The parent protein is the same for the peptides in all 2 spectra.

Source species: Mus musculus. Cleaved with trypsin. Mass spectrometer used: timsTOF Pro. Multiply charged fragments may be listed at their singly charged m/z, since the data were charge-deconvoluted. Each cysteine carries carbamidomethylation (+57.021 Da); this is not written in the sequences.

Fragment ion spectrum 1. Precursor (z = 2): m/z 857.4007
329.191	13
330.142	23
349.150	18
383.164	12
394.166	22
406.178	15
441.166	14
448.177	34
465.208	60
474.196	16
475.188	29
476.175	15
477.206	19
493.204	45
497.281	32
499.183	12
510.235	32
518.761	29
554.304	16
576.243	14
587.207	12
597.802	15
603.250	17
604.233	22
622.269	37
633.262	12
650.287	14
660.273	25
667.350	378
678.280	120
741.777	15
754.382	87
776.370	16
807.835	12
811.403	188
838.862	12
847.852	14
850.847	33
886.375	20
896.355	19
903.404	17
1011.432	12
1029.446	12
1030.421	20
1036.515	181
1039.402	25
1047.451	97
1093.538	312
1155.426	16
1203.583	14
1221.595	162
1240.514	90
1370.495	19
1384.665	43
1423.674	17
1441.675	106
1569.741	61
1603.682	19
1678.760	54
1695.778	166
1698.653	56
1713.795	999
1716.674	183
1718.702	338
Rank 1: GSQGYQGPQGSP[Oxidation]GPAGPR, probability 90%
Labelled peaks: 329.191 y3, 330.142 b4, 349.150 internal-QGY, 465.208 a5, 475.188 b5-H2O, 476.175 b5-NH3, 477.206 internal-QGYQ, 493.204 b5, 497.281 y5, 518.761 y11(2+), 554.304 y6, 603.250 b6-H2O, 604.233 b6-NH3, 650.287 a7, 660.273 b7-H2O, 667.350 y7, 678.280 b7, 754.382 y8, 776.370 y16-H2O(2+), 811.403 y9, 886.375 b9-NH3, 903.404 b9, 1029.446 b11-H2O, 1030.421 b11-NH3, 1036.515 y11, 1047.451 b11, 1093.538 y12, 1203.583 y13-H2O, 1221.595 y13, 1384.665 y14, 1423.674 y15-H2O, 1441.675 y15, 1569.741 y16, 1713.795 parent

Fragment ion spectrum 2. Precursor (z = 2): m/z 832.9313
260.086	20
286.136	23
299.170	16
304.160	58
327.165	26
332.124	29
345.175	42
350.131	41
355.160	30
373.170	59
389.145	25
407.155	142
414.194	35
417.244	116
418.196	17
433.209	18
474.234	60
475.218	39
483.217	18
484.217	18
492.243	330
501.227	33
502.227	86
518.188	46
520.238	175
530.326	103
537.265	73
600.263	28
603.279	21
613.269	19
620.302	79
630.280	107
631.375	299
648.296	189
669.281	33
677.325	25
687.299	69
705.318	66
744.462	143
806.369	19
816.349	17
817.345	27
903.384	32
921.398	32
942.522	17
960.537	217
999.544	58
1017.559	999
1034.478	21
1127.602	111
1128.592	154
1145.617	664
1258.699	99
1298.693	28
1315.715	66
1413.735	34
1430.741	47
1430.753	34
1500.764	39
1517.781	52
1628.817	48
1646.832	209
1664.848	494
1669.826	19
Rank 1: FSDGLQGESITLLER, probability 99%
Labelled peaks: 260.086 internal-SDG, 299.170 internal-GLQ, 304.160 y2, 332.124 b3-H2O, 350.131 b3, 373.170 internal-SDGL, 389.145 b4-H2O, 407.155 b4, 414.194 internal-DGLQ, 417.244 y3, 492.243 a5, 502.227 b5-H2O, 520.238 b5, 530.326 y4, 620.302 a6, 630.280 b6-H2O, 631.375 y5, 648.296 b6, 677.325 a7, 687.299 b7-H2O, 705.318 b7, 744.462 y6, 816.349 b8-H2O, 817.345 b8-NH3, 903.384 b9-H2O, 921.398 b9, 942.522 y8-H2O, 960.537 y8, 999.544 y9-H2O, 1017.559 y9, 1034.478 b10, 1127.602 y10-H2O, 1128.592 y10-NH3, 1145.617 y10, 1258.699 y11, 1298.693 y12-NH3, 1315.715 y12, 1413.735 y13-NH3, 1430.753 y13, 1500.764 y14-NH3, 1517.781 y14, 1664.848 parent

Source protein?
Collagen alpha-5(VI) chain (Col6a5, A6H584).